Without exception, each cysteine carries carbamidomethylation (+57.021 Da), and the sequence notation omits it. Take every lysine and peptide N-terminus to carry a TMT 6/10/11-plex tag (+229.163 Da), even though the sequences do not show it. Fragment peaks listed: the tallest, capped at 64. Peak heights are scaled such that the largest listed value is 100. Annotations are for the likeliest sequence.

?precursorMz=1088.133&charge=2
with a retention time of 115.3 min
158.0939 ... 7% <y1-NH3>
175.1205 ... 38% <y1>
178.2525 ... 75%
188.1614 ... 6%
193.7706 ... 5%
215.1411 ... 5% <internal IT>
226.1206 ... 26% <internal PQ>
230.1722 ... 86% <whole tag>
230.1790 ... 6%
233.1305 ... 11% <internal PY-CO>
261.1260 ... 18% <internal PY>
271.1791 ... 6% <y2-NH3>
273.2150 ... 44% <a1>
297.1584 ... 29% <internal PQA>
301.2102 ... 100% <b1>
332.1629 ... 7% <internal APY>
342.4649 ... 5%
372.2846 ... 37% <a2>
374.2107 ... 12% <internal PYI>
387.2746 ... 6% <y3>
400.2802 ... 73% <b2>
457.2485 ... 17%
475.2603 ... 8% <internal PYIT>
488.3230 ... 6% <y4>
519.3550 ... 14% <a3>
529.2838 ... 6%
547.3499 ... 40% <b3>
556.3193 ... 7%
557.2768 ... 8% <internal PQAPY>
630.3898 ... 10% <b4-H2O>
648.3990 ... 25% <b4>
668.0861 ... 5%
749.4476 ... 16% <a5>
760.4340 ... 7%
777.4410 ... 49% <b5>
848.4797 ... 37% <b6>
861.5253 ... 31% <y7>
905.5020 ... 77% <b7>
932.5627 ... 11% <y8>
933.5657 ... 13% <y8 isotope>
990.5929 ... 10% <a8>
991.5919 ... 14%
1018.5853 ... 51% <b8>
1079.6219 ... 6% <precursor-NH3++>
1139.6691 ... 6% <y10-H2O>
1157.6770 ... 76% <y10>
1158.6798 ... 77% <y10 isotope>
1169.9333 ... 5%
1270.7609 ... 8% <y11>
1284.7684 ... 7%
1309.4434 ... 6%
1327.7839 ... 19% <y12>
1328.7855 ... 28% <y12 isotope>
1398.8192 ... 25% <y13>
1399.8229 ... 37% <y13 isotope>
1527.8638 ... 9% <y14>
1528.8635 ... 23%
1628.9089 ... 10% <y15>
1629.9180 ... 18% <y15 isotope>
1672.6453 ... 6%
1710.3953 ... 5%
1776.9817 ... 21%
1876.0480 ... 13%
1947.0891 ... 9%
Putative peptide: AVFTEAGLPQAPYITVLR [99%]
Modified residues: only the fixed ones; Chemical formula: C99[13C]4H164N23[15N]O27; Theoretical neutral mass: 2174.2302 Da; Matched intensity: 83%; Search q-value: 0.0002; Source protein: D-alanine--D-alanine ligase (ddl, B8FWD5); Position in protein: 141-158; Protein's organism: Desulfitobacterium hafniense; Precursor neutral mass: 2174.251 Da; Residues whose order the peaks leave open: P9-Q10, P12-I14, V16-L17

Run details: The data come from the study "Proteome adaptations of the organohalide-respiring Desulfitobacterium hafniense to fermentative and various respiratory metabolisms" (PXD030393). The sample was sourced from Desulfitobacterium hafniense DCB-2. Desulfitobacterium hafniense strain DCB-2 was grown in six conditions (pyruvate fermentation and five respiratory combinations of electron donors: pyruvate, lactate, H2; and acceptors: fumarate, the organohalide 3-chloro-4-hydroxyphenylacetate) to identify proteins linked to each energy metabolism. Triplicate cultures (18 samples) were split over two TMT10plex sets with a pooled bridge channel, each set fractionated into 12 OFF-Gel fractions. The sample: strain: DCB-2; material: cells; extract: OFF-Gel peptide fraction; fraction: 07. Digest: trypsin. For these measurements the instrument was Orbitrap Fusion Lumos and fragmentation was done by HCD.